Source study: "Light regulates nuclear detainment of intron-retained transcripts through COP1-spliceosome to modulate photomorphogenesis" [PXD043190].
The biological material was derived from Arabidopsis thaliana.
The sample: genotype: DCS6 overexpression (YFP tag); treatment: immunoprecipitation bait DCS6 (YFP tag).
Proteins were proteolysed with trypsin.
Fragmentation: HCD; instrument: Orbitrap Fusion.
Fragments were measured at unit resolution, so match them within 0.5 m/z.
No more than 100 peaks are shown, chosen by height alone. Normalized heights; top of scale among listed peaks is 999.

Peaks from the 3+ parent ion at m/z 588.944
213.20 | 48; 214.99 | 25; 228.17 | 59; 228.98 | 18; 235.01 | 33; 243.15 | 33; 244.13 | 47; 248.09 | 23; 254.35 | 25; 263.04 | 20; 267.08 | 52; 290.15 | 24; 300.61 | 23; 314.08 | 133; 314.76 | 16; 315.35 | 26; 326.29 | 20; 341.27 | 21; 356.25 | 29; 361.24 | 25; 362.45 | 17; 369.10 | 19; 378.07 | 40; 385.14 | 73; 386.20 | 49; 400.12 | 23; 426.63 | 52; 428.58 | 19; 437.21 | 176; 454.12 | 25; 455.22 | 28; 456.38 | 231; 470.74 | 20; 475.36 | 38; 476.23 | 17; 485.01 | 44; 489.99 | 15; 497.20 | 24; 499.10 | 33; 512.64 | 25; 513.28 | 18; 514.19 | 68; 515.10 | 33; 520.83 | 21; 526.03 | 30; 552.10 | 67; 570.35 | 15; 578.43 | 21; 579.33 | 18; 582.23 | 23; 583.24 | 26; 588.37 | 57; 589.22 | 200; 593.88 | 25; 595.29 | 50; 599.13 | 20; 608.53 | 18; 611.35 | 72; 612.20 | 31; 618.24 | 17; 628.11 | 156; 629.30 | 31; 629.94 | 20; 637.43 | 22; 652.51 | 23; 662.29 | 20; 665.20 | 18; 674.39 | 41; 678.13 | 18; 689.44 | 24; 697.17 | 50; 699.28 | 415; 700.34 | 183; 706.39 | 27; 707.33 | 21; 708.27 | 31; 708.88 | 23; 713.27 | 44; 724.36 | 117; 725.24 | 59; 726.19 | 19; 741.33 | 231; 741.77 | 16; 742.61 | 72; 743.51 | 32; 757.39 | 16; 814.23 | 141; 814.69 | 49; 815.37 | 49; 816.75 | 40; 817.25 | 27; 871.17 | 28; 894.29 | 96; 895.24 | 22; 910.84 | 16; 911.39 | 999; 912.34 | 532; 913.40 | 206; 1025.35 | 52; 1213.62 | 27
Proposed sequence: NQAAENLLPDFDFDR (0.99)
Molecular formula: C77H113N21O27
Monoisotopic mass: 1763.8115 Da
Intensity explained: 58%
Cleavages seen: 12 of 14
Observed mass: 1763.810 Da
Peak labels:
* 290.15 = y2 +DR
* 437.21 = y3 +F
* 699.28 = y5 +FD
* 814.23 = y6 +D
* 911.39 = y7 +P
* 456.38 = y7 2+
* 243.15 = b2 +NQ
* 314.08 = b3 +A
* 385.14 = b4 +A
* 514.19 = b5 +E
* 628.11 = b6 +N
* 741.33 = b7 +L
* 1213.62 = b11
* 894.29 = y7-NH3
* 497.20 = b5-NH3
* 724.36 = b7-NH3
* 629.30 = b6 isotope
* 700.34 = y5 isotope
* 725.24 = b7-NH3 isotope
* 895.24 = y7-NH3 isotope
* 912.34 = y7 isotope